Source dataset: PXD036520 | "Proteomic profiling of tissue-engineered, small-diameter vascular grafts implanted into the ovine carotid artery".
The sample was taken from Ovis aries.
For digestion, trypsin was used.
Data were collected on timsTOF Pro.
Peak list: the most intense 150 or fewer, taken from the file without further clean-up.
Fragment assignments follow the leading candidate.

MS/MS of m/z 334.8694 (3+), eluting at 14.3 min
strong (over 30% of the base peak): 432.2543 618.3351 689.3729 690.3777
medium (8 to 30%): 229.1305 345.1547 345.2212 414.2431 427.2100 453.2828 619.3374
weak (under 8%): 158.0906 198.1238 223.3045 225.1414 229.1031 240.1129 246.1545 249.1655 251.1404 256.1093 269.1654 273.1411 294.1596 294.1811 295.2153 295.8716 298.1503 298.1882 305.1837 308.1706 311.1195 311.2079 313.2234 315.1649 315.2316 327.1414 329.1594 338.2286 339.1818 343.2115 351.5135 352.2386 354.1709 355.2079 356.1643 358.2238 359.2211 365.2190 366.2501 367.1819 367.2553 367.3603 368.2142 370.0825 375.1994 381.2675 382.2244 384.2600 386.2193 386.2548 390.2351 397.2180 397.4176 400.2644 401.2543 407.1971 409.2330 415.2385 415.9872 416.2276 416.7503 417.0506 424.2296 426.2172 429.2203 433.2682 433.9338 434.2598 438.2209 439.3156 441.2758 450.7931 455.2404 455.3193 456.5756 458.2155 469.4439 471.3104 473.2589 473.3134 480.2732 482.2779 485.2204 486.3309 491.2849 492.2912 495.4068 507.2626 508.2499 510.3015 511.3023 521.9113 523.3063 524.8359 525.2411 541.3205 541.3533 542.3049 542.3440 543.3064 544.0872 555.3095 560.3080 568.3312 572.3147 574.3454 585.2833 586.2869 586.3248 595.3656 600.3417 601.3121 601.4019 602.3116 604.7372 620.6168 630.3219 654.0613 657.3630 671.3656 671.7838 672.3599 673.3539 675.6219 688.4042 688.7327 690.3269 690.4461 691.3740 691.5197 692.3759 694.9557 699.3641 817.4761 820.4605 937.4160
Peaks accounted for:
| m/z | ion |
|---|---|
| 246.1545 | y2 +AR |
| 345.2212 | y3 +V |
| 432.2543 | y4 +S |
| 618.3351 | y5 +W |
| 689.3729 | y6 +A |
| 817.4761 | y7 +K |
| 409.2330 | y7^2+ |
| 313.2234 | b3 +ALK |
| 384.2600 | b4 +A |
| 657.3630 | b6 +WS |
| 414.2431 | b8^2+ +VA |
| 158.0906 | y1-NH3 |
| 229.1305 | y2-NH3 |
| 601.3121 | y5-NH3 |
| 671.3656 | y6-H2O |
| 295.2153 | b3-H2O |
| 366.2501 | b4-H2O |
| 327.1414 | internal-AWS-H2O |
| 345.1547 | internal-AWS |
| 386.2193 | internal-KAW |
| 602.3116 | y5-NH3 iso1 |
| 619.3374 | y5 iso1 |
| 690.3777 | y6 iso1 |
Likeliest peptide: ALKAWSVAR at M+1 (90%); or GKKATTTPAK (5%)
Theoretical neutral mass: 1000.5818 Da; Matched intensity: 54%; Observed mass: 1001.586 Da (M+1 peak); Stretches of unproven order: A1-L2